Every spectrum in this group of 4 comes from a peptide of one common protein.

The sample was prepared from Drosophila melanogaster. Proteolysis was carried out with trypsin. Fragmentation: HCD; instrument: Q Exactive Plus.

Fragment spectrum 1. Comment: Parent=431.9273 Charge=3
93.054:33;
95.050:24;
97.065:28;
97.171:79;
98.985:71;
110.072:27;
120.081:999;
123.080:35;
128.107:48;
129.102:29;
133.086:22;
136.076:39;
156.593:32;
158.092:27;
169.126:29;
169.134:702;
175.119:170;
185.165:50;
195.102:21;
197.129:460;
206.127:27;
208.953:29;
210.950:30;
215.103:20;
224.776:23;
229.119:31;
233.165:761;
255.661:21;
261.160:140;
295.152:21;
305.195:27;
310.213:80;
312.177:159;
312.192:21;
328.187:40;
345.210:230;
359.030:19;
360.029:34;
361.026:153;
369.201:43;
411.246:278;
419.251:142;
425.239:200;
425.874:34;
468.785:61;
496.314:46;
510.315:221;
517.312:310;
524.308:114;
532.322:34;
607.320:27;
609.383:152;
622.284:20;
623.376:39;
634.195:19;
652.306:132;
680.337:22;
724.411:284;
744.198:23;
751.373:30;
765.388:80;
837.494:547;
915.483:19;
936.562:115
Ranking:
#1 FLPVLDVVVHR - 0.99
Assigned peaks:
y1	175.12
y2	312.18
y2^2	156.59
y3	411.25
y3^2	206.13
y4	510.32
y4^2	255.66
y5	609.38
y5^2	305.20
y6	724.41
y7	837.49
y7^2	419.25
y8	936.56
y8^2	468.79
y9^2	517.31
y9^3	345.21
b2	261.16
y1-17	158.09
y2-17	295.15
a2	233.17
int. PV-28	169.13
int. PV	197.13
int. DV	215.10
int. LD	229.12
int. LPV	310.21
int. VLD	328.19
int. PVLD	425.24
int. PVLDV	524.31
int. PVLDVV	623.38
imm. H	110.07
imm. F	120.08

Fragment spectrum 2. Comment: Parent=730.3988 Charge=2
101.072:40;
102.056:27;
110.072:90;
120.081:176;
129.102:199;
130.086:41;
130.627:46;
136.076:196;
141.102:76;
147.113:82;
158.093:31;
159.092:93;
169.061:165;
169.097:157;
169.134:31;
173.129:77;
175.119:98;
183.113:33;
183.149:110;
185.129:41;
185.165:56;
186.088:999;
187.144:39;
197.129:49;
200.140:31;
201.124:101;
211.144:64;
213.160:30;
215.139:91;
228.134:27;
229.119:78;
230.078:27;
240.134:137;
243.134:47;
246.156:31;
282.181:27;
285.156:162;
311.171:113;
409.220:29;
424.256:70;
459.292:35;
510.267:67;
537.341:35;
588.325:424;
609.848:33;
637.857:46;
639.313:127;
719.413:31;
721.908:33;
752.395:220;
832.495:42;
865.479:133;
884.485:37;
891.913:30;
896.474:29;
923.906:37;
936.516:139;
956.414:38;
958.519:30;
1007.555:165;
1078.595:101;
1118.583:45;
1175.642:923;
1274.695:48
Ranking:
#1 GQVPAAALLETYAR - 0.99
Assigned peaks:
y1	175.12
y2	246.16
y3	409.22
y4	510.27
y5	639.31
y6	752.40
y7	865.48
y8	936.52
y9	1007.56
y10	1078.60
y11	1175.64
y11^2	588.33
y12^2	637.86
b2	186.09
b3	285.16
b2-17	169.06
a2	158.09
int. PA-28	141.10
int. PA	169.10
int. VP-28	169.13
int. AL	185.13
int. VP	197.13
int. QV-28	200.14
int. LE-28	215.14
int. QV	228.13
int. PAA	240.13
int. LE	243.13
int. PAAA	311.17
int. PAAAL	424.26
int. PAAALL	537.34
imm. Q	101.07
imm. E	102.06
imm. Y	136.08

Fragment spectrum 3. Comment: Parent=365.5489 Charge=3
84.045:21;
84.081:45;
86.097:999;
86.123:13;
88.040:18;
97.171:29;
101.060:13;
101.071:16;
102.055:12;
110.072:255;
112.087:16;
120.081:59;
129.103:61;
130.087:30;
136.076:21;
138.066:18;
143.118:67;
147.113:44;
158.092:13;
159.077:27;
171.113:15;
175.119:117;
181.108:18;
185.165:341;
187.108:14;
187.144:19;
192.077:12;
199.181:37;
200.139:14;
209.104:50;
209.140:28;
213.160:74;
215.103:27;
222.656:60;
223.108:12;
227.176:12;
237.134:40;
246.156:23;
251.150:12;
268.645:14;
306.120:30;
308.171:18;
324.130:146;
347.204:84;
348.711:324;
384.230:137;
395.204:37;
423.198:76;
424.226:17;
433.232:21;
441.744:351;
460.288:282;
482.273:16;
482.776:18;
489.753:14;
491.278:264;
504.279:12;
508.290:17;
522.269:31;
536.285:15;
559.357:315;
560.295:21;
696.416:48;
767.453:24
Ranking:
#1 LVDAHVITAR - 0.99
Assigned peaks:
y1	175.12
y2	246.16
y3	347.20
y4	460.29
y5	559.36
y6	696.42
y6^2	348.71
y7	767.45
y7^2	384.23
y8^2	441.74
y9^2	491.28
b2	213.16
b5	536.29
b5^2	268.65
y1-17	158.09
y8-17^2	433.23
y9-18^2	482.27
a2	185.17
a5	508.29
int. AH-28	181.11
int. VD-28	187.11
int. AH	209.10
int. HV-28	209.14
int. VD	215.10
int. HV	237.13
int. AHV	308.17
int. DAH	324.13
int. VDAH	423.20
imm. L/I	86.10
imm. D	88.04
imm. H	110.07
imm. R-17	112.09
y9-18^2 isotope	482.78

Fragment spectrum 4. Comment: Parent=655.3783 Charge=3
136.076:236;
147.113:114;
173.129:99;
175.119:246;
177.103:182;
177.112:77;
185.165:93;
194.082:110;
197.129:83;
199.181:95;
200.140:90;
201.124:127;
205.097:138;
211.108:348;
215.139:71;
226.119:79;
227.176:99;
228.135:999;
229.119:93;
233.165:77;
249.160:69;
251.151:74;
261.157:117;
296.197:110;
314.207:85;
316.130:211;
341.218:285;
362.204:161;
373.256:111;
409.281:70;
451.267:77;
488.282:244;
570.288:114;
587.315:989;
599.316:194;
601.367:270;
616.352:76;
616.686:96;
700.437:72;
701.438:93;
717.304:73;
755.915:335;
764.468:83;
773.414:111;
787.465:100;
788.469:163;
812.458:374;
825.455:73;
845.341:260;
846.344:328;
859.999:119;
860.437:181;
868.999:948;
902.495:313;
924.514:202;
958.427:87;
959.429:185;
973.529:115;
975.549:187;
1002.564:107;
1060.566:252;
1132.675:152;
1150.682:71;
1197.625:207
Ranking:
#1 VQLLSLLHSLSSVPQTNK - 0.99
Assigned peaks:
y1	147.11
y2	261.16
y3	362.20
y5	587.32
y7	773.41
y9	973.53
y10	1060.57
y11	1197.63
y11^2	599.32
y14^2	755.92
y15^2	812.46
y16^2	869.00
b2	228.14
b3	341.22
y5-17	570.29
y16-18^2	860.00
y17-17^2	924.51
b2-17	211.11
a2	200.14
int. LS-28	173.13
int. VP	197.13
int. LL-28	199.18
int. LS	201.12
int. PQ	226.12
int. LL	227.18
int. LH	251.15
int. LLS-18	296.20
int. LLS	314.21
int. SLLH	451.27

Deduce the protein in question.
Mediator of RNA polymerase II transcription subunit 23 (MED23, Q9W1X7).

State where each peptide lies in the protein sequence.
LVDAHVITAR (85-94), GQVPAAALLETYAR (559-572), VQLLSLLHSLSSVPQTNK (624-641), FLPVLDVVVHR (956-966).

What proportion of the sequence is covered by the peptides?
That is 53 of 1439 residues, so 4%.